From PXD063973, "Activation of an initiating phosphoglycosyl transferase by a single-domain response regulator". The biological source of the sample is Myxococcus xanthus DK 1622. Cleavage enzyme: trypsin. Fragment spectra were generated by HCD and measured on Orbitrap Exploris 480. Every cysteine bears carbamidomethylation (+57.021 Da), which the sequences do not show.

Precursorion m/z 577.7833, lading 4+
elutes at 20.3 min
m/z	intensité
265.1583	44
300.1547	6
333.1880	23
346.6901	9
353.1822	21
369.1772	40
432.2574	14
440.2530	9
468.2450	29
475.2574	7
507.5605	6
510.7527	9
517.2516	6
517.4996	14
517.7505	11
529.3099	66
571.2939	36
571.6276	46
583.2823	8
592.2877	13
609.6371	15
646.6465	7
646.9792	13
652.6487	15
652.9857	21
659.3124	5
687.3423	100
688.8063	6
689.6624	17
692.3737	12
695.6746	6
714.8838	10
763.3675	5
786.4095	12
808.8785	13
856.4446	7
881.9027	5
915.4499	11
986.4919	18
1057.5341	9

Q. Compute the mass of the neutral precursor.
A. First m/z − 1.00728, then × 4: 2307.104 Da.

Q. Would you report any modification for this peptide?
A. Yes, it is modified: cyclisation to pyroglutamate on the N-terminus.

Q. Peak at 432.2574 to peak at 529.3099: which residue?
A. The gap equals 97.0525 and corresponds to proline (P), which has a residue mass of 97.0528.

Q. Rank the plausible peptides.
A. [-17.0265]-QIQEDPWHRADEKYPVGTR
Assignment confidence: 99%
Not ruled out: -

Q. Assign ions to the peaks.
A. 333.1880 -> y3; 432.2574 -> y4; 529.3099 -> y5; 265.1583 -> y5++; 692.3737 -> y6; 346.6901 -> y6++; 475.2574 -> y8++; 856.4446 -> y14++; 571.2939 -> y14+++; 609.6371 -> y15+++; 652.6487 -> y16+++; 353.1822 -> b3; 808.8785 -> b13++; 659.3124 -> b16+++; 881.9027 -> b14-NH3++; 763.3675 -> int(PWHRAD); 571.6276 -> y14+++ isotope; 652.9857 -> y16+++ isotope

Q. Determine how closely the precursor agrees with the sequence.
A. The error is +0.4 ppm relative to the theoretical m/z of 577.7831.

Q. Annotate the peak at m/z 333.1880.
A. Ion y3 is the peak at m/z 333.1880: the last 3 residues (GTR), charge 1+.

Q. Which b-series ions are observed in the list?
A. b3, b13 and b16.

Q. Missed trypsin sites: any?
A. The count is 2, after R9 and K13.